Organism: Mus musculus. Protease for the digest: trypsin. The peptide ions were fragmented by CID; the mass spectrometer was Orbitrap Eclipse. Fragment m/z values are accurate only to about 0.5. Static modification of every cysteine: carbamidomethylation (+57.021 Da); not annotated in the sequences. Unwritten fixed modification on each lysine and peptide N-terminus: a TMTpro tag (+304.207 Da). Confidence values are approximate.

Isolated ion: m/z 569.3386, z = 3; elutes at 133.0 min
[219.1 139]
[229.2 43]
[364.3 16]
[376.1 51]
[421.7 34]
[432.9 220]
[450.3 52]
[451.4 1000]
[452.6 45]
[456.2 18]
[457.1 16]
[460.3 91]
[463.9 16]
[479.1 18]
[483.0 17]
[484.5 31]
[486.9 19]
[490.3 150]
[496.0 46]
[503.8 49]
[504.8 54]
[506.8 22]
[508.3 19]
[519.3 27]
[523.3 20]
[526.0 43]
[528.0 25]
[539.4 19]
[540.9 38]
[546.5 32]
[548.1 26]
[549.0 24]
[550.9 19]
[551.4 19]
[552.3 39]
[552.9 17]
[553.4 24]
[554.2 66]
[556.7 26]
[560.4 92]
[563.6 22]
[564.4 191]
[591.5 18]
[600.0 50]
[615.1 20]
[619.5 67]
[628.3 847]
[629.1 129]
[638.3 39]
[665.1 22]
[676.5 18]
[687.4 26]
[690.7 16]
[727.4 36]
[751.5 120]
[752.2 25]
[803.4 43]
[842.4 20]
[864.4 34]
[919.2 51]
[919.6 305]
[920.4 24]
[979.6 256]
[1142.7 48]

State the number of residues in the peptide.
9 residues in total.

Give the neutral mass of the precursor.
Result 1704.994 Da; calc: (m/z − 1.00728) × 3.

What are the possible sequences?
FADLLDYIK [0.99]

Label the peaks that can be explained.
421.7 → y4++
432.9 → b5++
451.4 → y1
490.3 → b6++
546.5 → y2-H2O
564.4 → y2
628.3 → b8++ or y8++
638.3 → b3
727.4 → y3
751.5 → b4
842.4 → y4
864.4 → b5
979.6 → b6
1142.7 → b7

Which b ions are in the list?
b3, b4, b5, b6 and b7.

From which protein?
Hypoxanthine-guanine phosphoribosyltransferase (Hprt1, P00493), residues 75 to 83.